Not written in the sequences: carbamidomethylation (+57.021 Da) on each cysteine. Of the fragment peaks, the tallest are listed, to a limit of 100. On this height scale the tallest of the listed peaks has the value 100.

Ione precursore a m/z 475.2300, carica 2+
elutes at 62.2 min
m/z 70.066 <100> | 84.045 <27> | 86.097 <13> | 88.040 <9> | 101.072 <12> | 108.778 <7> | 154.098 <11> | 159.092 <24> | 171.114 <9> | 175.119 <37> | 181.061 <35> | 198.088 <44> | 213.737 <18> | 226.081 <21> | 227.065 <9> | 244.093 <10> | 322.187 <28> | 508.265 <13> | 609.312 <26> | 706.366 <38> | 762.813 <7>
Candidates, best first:
1) QDPTWFR (99%)
Chemical formula: C44H60N12O12
Theoretical neutral mass: 948.4454 Da
Mass error: +0.1 ppm
Explained intensity: 71%
Bonds covered: 5 of 6
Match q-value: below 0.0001
Order taken from the database: Q1-D2
Identified fragments:
70.07  imm P
84.05  imm Q-NH3
88.04  imm D
101.07  a1
159.09  imm W
175.12  y1
226.08  b2-H2O
227.07  b2-NH3
244.09  b2
322.19  y2
508.27  y3
609.31  y4
706.37  y5

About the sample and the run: The biological source of the sample is Microbacterium sp. LEw-1055. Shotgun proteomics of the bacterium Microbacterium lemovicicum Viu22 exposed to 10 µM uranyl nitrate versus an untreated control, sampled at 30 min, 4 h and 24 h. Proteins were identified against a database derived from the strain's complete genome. Conditions of this sample: strain: Viu22. Peptides were generated by digestion with trypsin. Instrument | Q Exactive HF.